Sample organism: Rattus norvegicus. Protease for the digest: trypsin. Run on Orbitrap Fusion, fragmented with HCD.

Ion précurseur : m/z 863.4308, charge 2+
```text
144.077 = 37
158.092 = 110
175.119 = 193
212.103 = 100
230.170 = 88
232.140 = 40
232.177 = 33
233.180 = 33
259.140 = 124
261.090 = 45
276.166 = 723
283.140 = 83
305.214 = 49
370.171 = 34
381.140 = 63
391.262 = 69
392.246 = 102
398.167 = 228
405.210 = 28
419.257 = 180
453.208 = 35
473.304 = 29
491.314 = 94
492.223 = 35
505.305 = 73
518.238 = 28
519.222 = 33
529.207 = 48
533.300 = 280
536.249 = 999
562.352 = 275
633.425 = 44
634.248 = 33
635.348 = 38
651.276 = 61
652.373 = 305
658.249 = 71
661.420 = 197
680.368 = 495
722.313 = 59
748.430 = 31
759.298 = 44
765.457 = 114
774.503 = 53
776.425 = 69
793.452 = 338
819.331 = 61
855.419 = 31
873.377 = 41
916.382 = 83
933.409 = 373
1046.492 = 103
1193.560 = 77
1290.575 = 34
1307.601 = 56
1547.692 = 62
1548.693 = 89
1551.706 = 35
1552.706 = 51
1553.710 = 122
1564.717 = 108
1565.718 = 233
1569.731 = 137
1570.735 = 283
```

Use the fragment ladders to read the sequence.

A precursor at m/z 863.4308 with charge 2+ means a neutral mass of 1724.847 Da.

y series (read from the C-terminus; start 19.018, water plus a proton):
y1 175.119: +156.101 = R
y2 276.166: +101.047 = T
y3 405.210: +129.044 = E
y4 536.249: +131.039 = M
y5 651.276: +115.027 = D
y6 722.313: +71.037 = A
y8 933.409: +211.096 = possibly N + P
y9 1046.492: +113.083 = L/I
y10 1193.560: +147.068 = F
y11 1307.601: +114.041 = N
Remaining mass between the last y ion and MH+: 418.25 = N with the terminal +304.21

b series, N-terminal end first, starting from the mass of a proton (1.007):
b1 419.257: +418.250 = N with the terminal +304.21
b2 533.300: +114.043 = N
b3 680.368: +147.068 = F
b4 793.452: +113.084 = L/I

So far the sequence reads [TMTpro]-NNFL[211.096 Da]ADMETR, with masses in place of the unread parts. I and L are not distinguished.

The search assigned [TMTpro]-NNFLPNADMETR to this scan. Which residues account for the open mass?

The gap of 211.096 is PN, calculated 211.096.
Total: 1724.848 Da calculated, 1724.847 Da from the precursor.

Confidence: firm
What each peak is: {"175.119": "y1 +R", "276.166": "y2 +T", "405.210": "y3 +E", "536.249": "y4 +M", "651.276": "y5 +D", "722.313": "y6 +A", "933.409": "y8 +PN", "1046.492": "y9 +L", "1193.560": "y10 +F", "1307.601": "y11 +N", "419.257": "b1 +[TMTpro]-N", "533.300": "b2 +N", "680.368": "b3 +F", "793.452": "b4 +L", "158.092": "y1-NH3", "259.140": "y2-NH3", "518.238": "y4-H2O", "519.222": "y4-NH3", "634.248": "y5-NH3", "819.331": "y7-NH3", "916.382": "y8-NH3", "1290.575": "y11-NH3", "776.425": "b4-NH3", "391.262": "a1", "505.305": "a2", "652.373": "a3", "765.457": "a4", "212.103": "int. PN", "261.090": "int. ME", "283.140": "int. PNA", "398.167": "int. PNAD", "529.207": "int. PNADM", "658.249": "int. PNADME", "305.214": "tag ion"}